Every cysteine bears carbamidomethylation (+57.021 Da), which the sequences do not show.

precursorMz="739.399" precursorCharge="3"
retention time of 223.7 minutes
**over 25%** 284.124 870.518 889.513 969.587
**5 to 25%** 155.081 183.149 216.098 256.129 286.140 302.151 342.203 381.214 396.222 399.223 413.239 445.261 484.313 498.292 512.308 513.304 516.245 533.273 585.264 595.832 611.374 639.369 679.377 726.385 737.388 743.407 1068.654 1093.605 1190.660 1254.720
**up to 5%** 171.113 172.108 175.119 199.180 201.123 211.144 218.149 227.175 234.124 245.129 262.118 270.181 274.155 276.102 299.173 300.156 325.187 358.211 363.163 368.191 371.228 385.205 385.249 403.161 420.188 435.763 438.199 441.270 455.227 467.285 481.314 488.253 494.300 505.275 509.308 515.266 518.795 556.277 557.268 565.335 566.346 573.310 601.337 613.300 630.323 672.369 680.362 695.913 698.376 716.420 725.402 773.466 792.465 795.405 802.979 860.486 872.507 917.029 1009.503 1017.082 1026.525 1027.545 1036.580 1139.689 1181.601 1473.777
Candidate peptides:
#1 GITNFPIPGEPGFPLNAIYAK | 0.99
Chemical formula: C106H158N24O28
Calculated monoisotopic mass: 2215.1677 Da
Explained intensity: 43%
Bonds covered: 14 of 20
Precursor neutral mass: 2215.175 Da
Stretches of unproven order: G1-I2, T3-F5, P8-E10, A20-K21
Fragment annotation:
| m/z | ion |
|---|---|
| 171.113 | b2 |
| 201.123 | y2-NH3 |
| 218.149 | y2 |
| 284.124 | int. PGE |
| 299.173 | int. LNA |
| 302.151 | int. PGF |
| 325.187 | int. PLN |
| 358.211 | int. FPI |
| 363.163 | int. TNF |
| 368.191 | b4-H2O |
| 381.214 | y3 |
| 396.222 | int. PLNA |
| 438.199 | int. PGEPG |
| 445.261 | y8++ |
| 494.300 | y4 |
| 505.275 | a5 |
| 509.308 | int. PLNAI |
| 515.266 | b5-H2O |
| 516.245 | b5-NH3 |
| 518.795 | y9++ |
| 533.273 | b5 |
| 565.335 | y5 |
| 585.264 | int. PGEPGF |
| 595.832 | y11++ |
| 613.300 | b6-NH3 |
| 630.323 | b6 |
| 672.369 | int. PLNAIY |
| 679.377 | y6 |
| 725.402 | b7-H2O |
| 726.385 | b7-NH3 |
| 737.388 | y14++ |
| 743.407 | b7 |
| 792.465 | y7 |
| 889.513 | y8 |
| 1009.503 | b10-NH3 |
| 1026.525 | b10 |
| 1036.580 | y9 |
| 1093.605 | y10 |
| 1190.660 | y11 |
| 1473.777 | y14 |

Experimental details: Sample from Homo sapiens. Conditions of this sample: material: peripheral blood mononuclear cell nuclear extract; treatment: none (nuclear proteome); extract: nuclear extract, FASP digest; method: label-free, SAX fractionation; fraction: SAX pH 5. The data were collected using HCD fragmentation.